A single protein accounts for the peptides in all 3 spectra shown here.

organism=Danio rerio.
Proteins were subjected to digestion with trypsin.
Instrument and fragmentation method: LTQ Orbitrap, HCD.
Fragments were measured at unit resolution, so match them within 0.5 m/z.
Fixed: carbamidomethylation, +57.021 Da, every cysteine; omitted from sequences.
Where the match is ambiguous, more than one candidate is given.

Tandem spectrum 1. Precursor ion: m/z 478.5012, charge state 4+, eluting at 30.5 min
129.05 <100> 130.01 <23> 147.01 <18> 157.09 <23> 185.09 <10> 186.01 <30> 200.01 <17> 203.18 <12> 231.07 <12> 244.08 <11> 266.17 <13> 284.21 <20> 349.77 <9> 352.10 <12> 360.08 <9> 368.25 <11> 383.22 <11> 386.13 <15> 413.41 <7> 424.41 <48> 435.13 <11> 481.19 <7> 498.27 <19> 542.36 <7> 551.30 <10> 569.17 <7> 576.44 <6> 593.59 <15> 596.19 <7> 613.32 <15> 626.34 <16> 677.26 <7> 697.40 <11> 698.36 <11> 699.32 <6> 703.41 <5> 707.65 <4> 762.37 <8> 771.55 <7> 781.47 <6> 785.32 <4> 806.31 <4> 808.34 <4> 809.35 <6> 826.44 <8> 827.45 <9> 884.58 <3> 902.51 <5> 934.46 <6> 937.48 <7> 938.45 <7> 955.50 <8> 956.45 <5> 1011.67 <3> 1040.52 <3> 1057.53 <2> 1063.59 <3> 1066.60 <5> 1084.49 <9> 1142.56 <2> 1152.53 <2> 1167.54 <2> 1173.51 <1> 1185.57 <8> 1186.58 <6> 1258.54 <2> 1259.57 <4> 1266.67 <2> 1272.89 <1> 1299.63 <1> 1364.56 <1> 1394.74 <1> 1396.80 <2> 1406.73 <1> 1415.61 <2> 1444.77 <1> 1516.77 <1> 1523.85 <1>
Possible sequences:
* LAGKENITEEEAKDVHK 0.99
Fragment ions:
* 147.01 = y1
* 284.21 = y2
* 383.22 = y3
* 498.27 = y4
* 626.34 = y5
* 697.40 = y6
* 826.44 = y7
* 955.50 = y8
* 1084.49 = y9
* 1185.57 = y10
* 593.59 = y10^2
* 771.55 = y13^2
* 185.09 = b2
* 186.01 = b4^2
* 613.32 = b6
* 827.45 = b8
* 707.65 = b13^2
* 129.05 = y1-18
* 266.17 = y2-18
* 808.34 = y7-18
* 937.48 = y8-18
* 1066.60 = y9-18
* 762.37 = y13-18^2
* 596.19 = b6-17
* 157.09 = a2
* 1186.58 = y10 iso1

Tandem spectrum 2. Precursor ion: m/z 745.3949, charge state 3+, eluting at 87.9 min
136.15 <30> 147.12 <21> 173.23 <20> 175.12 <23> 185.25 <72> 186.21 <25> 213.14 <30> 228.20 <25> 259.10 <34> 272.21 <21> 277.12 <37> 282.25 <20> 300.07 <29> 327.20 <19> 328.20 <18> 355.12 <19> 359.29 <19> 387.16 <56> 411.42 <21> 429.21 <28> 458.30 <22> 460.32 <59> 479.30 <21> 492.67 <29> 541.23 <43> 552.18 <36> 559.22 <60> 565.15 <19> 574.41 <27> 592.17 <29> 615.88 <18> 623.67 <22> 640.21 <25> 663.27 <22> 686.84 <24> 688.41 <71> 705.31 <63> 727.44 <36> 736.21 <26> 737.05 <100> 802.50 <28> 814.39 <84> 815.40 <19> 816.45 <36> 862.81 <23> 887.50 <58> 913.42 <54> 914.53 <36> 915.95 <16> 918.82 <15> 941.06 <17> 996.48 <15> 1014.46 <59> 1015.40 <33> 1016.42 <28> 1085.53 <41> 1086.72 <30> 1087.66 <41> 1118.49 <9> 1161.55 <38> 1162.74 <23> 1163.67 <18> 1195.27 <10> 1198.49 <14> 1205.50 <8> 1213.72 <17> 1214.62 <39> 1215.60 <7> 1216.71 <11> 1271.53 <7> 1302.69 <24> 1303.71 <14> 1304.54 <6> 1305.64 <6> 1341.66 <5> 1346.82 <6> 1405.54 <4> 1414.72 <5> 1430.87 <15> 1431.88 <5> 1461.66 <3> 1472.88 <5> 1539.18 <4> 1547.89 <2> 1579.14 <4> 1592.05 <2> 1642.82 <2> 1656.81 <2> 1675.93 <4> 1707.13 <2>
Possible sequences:
* VIDTYIVQSQAEAQEVTIAR 0.99
Fragment ions:
* 175.12 = y1
* 359.29 = y3
* 460.32 = y4
* 559.22 = y5
* 688.41 = y6
* 816.45 = y7
* 887.50 = y8
* 1087.66 = y10
* 1302.69 = y12
* 1430.87 = y13
* 1642.82 = y15
* 213.14 = b2
* 429.21 = b4
* 592.17 = b5
* 705.31 = b6
* 574.41 = b10^2
* 1675.93 = b15
* 228.20 = y2-18
* 185.25 = a2
* 136.15 = imm(Y)
* 1303.71 = y12 iso1
* 1431.88 = y13 iso1

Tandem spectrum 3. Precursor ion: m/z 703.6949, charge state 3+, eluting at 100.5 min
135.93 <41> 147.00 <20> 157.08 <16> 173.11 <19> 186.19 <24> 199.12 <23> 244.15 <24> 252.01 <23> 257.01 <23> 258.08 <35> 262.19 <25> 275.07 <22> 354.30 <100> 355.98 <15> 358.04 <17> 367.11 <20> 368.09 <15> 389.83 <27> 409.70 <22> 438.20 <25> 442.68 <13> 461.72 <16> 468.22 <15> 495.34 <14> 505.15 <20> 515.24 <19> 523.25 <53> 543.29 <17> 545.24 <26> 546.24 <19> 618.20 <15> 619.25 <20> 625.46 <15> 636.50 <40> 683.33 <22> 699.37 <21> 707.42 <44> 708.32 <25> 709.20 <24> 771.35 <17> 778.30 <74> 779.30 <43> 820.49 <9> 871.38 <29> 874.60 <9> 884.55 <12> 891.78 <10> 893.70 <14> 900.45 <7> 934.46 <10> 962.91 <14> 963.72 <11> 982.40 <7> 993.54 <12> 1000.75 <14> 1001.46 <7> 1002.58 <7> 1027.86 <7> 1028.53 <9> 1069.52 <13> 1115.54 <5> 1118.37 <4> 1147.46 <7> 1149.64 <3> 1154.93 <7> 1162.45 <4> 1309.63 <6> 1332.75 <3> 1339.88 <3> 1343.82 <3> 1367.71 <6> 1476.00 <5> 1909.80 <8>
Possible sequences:
* HNASLIAALAFETANFYQK 0.99
Fragment ions:
* 147.00 = y1
* 275.07 = y2
* 438.20 = y3
* 699.37 = y5
* 871.38 = y7
* 1147.46 = y9
* 252.01 = b2
* 523.25 = b5
* 262.19 = b5^2
* 636.50 = b6
* 707.42 = b7
* 354.30 = b7^2
* 778.30 = b8
* 389.83 = b8^2
* 1339.88 = b13
* 257.01 = y2-18
* 258.08 = y2-17
* 505.15 = b5-18
* 618.20 = b6-18
* 619.25 = b6-17
* 135.93 = imm(Y)
* 708.32 = b7 iso1
* 779.30 = b8 iso1

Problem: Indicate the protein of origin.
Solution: BRO1 domain-containing protein BROX (brox, A3KQV2).

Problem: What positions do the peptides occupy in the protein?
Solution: LAGKENITEEEAKDVHK (129-145), VIDTYIVQSQAEAQEVTIAR (179-198), HNASLIAALAFETANFYQK (204-222).

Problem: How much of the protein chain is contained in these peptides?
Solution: 56 of 411 residues covered (14%).